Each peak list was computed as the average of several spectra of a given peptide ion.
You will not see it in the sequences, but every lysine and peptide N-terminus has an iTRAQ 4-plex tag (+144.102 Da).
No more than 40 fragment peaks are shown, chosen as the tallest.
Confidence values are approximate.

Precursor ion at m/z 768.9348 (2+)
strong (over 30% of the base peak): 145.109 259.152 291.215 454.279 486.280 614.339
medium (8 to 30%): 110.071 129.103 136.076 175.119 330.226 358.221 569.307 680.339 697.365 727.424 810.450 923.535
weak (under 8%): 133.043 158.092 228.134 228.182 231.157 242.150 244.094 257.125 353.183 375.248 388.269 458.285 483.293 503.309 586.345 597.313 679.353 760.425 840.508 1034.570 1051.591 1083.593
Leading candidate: NVQQILQDYK
ID confidence: 99%
Chemical formula: C63[13C]6H113N17[15N]2O20 | Calculated monoisotopic mass: 1535.8551 Da | Matched intensity: 88% | Cleavages seen: 9 of 9
Annotation:
291.215 → y1+
454.279 → y2+
569.307 → y3+
697.365 → y4+
810.450 → y5+
923.535 → y6+
1051.591 → y7+
259.152 → b1+
358.221 → b2+
486.280 → b3+
614.339 → b4+
727.424 → b5+
840.508 → b6+
1083.593 → b8+
679.353 → y4-H2O+
680.339 → y4-NH3+
1034.570 → y7-NH3+
597.313 → b4-NH3+
231.157 → a1+
330.226 → a2+
458.285 → a3+
586.345 → a4+
760.425 → p-NH3++
228.134 → int(VQ)
242.150 → int(QI)
244.094 → int(QD)
257.125 → int(QQ)
483.293 → int(QQIL)
136.076 → imm(Y)
145.109 → whole tag

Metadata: The sample derives from Plasmodium falciparum. The method of fragmentation was HCD.